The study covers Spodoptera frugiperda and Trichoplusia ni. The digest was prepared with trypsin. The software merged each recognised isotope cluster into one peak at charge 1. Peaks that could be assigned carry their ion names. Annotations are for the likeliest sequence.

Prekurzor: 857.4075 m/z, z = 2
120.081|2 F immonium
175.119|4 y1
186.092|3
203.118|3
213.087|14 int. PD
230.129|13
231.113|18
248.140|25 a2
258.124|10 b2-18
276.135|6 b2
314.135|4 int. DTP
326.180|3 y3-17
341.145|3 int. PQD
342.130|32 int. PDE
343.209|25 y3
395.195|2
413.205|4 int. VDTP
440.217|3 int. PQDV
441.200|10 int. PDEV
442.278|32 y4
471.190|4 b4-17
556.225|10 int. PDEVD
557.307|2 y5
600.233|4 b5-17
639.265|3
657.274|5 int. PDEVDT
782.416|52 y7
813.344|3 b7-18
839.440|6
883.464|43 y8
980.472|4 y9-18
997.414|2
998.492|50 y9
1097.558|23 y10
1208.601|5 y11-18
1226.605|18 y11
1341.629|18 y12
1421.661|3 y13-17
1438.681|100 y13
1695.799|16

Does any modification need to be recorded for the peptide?
No, there is none to report.

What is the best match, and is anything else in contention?
QFPDEVDTPQDVPAR
Assignment confidence: 99%